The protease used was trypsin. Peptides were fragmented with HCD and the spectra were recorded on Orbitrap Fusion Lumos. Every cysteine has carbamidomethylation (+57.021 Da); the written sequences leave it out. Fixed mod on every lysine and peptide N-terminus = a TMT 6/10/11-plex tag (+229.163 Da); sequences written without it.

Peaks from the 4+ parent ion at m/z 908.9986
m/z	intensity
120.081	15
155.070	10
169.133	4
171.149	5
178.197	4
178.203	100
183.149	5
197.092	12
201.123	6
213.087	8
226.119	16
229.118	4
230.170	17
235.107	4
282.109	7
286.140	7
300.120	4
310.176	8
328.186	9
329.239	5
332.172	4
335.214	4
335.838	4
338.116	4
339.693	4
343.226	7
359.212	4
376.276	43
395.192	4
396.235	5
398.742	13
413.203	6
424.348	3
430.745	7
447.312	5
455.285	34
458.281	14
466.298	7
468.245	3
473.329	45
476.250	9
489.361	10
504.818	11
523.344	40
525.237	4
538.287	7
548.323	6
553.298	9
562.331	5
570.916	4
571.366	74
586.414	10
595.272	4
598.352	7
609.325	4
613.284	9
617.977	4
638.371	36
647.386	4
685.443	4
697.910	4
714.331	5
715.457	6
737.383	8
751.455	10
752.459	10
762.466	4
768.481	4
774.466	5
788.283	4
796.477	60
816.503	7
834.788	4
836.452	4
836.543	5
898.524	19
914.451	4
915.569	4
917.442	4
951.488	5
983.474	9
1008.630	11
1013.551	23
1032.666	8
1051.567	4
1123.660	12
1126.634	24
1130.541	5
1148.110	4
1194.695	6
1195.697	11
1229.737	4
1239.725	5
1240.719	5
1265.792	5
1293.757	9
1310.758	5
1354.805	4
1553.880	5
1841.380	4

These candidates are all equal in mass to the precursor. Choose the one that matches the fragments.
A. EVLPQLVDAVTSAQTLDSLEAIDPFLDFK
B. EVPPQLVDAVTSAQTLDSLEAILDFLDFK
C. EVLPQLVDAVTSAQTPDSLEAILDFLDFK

EVLPQLVDAVTSAQTPDSLEAILDFLDFK (C). Count the b and y ions that match: 13 for A, 11 for B and 17 for C.

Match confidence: firm, 99%
Fragment ions: 376.276 -> y1, 523.344 -> y2, 638.371 -> y3, 751.455 -> y4, 898.524 -> y5, 1013.551 -> y6, 1126.634 -> y7, 1239.725 -> y8, 1310.758 -> y9, 359.212 -> b1, 458.281 -> b2, 571.366 -> b3, 796.477 -> b5, 1008.630 -> b7, 1123.660 -> b8, 1194.695 -> b9, 1293.757 -> b10, 768.481 -> a5, 282.109 -> internal PDS-H2O, 286.140 -> internal VDA, 300.120 -> internal PDS, 328.186 -> internal LVD, 413.203 -> internal PDSL, 553.298 -> internal PQLVD, 613.284 -> internal PDSLEA, 120.081 -> F immonium, 230.170 -> whole tag, 1240.719 -> y8 M+1